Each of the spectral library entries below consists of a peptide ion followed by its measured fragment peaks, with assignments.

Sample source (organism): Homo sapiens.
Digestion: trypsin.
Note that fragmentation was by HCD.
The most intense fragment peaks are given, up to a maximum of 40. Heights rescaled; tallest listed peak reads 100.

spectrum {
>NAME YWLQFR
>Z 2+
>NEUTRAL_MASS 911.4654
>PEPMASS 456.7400
MZ | norm. int. [%] | Annotation
110.072 | 6 | 
120.081 | 16 | imm. F
129.053 | 22 | 
129.103 | 5 | 
132.082 | 4 | 
136.077 | 46 | imm. Y
159.093 | 5 | imm. W
175.120 | 14 | y1
185.166 | 16 | 
187.088 | 4 | 
191.083 | 40 | 
207.026 | 6 | 
211.145 | 4 | 
213.160 | 4 | 
213.995 | 4 | 
217.138 | 6 | 
231.020 | 7 | 
232.005 | 6 | 
239.091 | 25 | 
239.163 | 22 | 
242.153 | 5 | internal-LQ
284.011 | 15 | 
292.995 | 4 | 
294.954 | 6 | 
322.157 | 27 | a2
325.214 | 4 | 
350.153 | 18 | b2
350.985 | 6 | 
405.352 | 12 | 
405.402 | 4 | 
409.953 | 4 | 
450.251 | 21 | y3
465.964 | 31 | 
497.002 | 4 | 
509.993 | 5 | 
563.334 | 100 | y4
611.790 | 4 | 
702.402 | 27 | 
749.414 | 30 | y5
815.481 | 6 | 
}
Conf.: very likely